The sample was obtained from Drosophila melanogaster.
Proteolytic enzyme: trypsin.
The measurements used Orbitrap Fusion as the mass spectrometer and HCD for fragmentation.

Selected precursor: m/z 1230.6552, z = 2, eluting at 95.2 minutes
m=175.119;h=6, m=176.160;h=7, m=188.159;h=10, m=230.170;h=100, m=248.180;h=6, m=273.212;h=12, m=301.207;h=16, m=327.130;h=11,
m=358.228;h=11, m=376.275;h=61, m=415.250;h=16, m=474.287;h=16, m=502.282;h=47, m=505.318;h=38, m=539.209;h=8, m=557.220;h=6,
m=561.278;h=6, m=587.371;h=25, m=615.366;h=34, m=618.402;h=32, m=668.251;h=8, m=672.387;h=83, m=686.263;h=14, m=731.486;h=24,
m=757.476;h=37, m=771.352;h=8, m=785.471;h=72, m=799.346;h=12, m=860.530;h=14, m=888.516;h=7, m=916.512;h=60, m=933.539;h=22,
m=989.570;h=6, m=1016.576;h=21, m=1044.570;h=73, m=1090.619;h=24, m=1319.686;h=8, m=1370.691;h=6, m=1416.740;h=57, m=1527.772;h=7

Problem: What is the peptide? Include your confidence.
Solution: (tmt)-AGGSLGLMQPGGDTEELLEK(tmt)
Confidence in the match: 99%

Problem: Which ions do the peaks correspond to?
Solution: 376.275 is y1; 505.318 is y2; 618.402 is y3; 731.486 is y4; 860.530 is y5; 989.570 is y6; 1090.619 is y7; 1319.686 is y10; 1416.740 is y11; 301.207 is b1; 358.228 is b2; 415.250 is b3; 502.282 is b4; 615.366 is b5; 672.387 is b6; 785.471 is b7; 916.512 is b8; 1044.570 is b9; 1370.691 is b13; 1527.772 is y12-NH3; 273.212 is a1; 474.287 is a4; 587.371 is a5; 757.476 is a7; 888.516 is a8; 1016.576 is a9; 327.130 is internal PGGD; 557.220 is internal PGGDTE; 230.170 is whole tag

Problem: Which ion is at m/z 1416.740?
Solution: For m/z 1416.740, the assignment is y11: the last 11 residues (PGGDTEELLEK), charge 1+.